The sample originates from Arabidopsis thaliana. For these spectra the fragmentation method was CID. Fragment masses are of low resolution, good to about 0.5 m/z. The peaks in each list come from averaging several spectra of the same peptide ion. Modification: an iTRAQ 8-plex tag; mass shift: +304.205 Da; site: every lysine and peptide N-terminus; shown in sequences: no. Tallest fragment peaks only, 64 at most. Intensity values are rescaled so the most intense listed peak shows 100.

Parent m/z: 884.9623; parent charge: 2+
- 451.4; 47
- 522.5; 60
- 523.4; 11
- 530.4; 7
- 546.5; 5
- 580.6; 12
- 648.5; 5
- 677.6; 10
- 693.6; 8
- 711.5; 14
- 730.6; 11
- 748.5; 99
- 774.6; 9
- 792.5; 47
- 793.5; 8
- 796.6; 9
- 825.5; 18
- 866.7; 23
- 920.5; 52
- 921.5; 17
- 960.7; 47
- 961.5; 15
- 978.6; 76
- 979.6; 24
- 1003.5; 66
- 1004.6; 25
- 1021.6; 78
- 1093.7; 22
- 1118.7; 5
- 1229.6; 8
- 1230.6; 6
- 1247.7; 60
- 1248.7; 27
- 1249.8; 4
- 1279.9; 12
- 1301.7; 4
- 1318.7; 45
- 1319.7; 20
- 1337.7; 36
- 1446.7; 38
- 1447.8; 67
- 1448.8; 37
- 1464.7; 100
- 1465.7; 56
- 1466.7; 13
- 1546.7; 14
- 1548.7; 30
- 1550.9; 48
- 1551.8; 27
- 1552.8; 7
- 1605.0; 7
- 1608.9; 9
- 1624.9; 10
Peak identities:
* 451.4 = y1
* 522.5 = y2
* 523.4 = y2 iso1
* 530.4 = b3-NH3
* 648.5 = a4
* 730.6 = y4-H2O
* 748.5 = y4
* 920.5 = b6
* 921.5 = b6 iso1
* 978.6 = y6
* 979.6 = y6 iso1
* 1003.5 = b7-H2O
* 1021.6 = b7
* 1093.7 = y7
* 1118.7 = b8
* 1229.6 = b9-H2O
* 1247.7 = b9
* 1248.7 = b9 iso1
* 1279.9 = y9
* 1301.7 = b10-NH3
* 1318.7 = b10
Hits:
1. QGGEDETPEAK (99%)
Formula: C60[13C]14H121N19[15N]2O28 | Monoisotopic mass: 1767.9100 Da | Protein: RGG repeats nuclear RNA binding protein C (RGGC, Q9LVT8) | Location: 200-210 | Species: Arabidopsis thaliana